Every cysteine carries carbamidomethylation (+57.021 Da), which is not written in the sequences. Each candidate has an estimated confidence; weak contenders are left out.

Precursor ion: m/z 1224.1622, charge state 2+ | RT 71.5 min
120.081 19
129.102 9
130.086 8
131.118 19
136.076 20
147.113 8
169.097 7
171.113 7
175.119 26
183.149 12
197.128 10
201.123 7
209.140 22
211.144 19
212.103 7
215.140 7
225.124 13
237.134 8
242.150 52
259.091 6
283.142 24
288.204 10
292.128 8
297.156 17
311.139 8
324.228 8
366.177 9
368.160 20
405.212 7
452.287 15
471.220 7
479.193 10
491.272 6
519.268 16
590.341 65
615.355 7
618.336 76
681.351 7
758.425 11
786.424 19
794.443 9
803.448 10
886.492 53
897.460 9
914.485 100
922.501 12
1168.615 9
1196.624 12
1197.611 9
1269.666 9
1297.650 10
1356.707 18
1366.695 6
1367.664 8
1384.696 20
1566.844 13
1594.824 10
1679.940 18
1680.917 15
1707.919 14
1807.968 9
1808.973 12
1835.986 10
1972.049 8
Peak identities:
- imm(F), 120.08
- imm(Y), 136.08
- internal QPG, 283.14
- internal PAQ, 297.16
- internal PLL, 324.23
- internal YFG, 368.16
- internal LQY, 405.21
- internal PLLQ, 452.29
- internal PGQTS, 471.22
- a4, 491.27
- b4, 519.27
- a5, 590.34
- b5, 618.34
- a7, 758.43
- b7, 786.42
- a8, 886.49
- b8-NH3, 897.46
- b8, 914.49
- a11, 1168.62
- b11, 1196.62
- a13, 1356.71
- b13-H2O, 1366.70
- b13-NH3, 1367.66
- b13, 1384.70
- a15, 1566.84
- b15, 1594.82
- b16, 1707.92
- b17, 1835.99
Sequence: RFQSVPAQPGQTSPLLQYFGIL (0.90)
Precursor mass error: +3.7 ppm; Cleavages seen: 9 of 21; Residues the ladder does not order: R1-S4, P6-A7, P9-Q11, T12-S13, P14-L15, Y18-L22

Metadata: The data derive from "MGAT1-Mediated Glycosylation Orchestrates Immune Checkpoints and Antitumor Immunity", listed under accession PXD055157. The biological source of the sample is Homo sapiens. Experimental condition: strain: MDA-MB-468; material: cell lysate; extract: anti-Flag immunopurification, on-bead digest. Proteolysis: trypsin. MS instrument: Q Exactive Plus | fragmentation: HCD.